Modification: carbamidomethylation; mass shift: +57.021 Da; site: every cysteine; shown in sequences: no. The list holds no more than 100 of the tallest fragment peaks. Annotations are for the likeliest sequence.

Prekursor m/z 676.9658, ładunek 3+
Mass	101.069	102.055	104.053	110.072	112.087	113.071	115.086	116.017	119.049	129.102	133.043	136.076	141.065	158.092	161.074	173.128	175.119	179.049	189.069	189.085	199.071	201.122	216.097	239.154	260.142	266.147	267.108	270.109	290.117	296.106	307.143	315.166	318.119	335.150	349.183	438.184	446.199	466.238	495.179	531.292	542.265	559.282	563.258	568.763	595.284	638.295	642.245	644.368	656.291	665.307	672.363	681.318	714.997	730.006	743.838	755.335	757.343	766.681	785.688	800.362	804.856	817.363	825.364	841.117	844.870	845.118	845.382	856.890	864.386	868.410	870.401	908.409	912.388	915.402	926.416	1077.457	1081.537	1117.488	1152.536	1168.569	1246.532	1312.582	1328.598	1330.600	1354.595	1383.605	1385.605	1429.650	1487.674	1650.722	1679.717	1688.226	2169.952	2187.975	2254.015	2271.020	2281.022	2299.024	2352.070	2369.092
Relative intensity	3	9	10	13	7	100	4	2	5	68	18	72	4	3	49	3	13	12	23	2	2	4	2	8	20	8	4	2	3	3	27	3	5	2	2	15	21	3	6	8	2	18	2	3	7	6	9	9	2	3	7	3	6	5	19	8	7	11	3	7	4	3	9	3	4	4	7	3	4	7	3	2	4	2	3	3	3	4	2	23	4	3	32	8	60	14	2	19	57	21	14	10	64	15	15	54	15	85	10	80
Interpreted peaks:
179.05 y1 +C
307.14 y2 +K
438.18 y3 +M
638.30 y5 +SI
915.40 y7 +YN
1117.49 y9 +TT
1246.53 y10 +E
1383.61 y11 +H
189.07 b2 +GM
912.39 b9
161.07 a2
290.12 a3
102.06 imm. E
104.05 imm. M
110.07 imm. H
133.04 imm. C(cam)
136.08 imm. Y
Assignment: GMESAGIHETTYNSIMKC
Match confidence: confident
Not ruled out: n/a
Chemical formula: C83H133N23O30S3
Calculated mass: 2027.8751 Da
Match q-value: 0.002
Neutral mass: 2027.876 Da
Order taken from the database: G1-M2, E3-I7, Y12-N13, S14-I15

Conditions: The biological source of the sample is Mus musculus. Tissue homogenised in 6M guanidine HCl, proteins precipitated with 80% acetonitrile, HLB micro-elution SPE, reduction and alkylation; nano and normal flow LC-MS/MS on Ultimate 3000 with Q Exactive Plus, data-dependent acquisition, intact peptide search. The sample: extract: 80% acetonitrile supernatant, HLB solid phase extraction, reduced and alkylated peptides. The workflow contained no protease digestion step.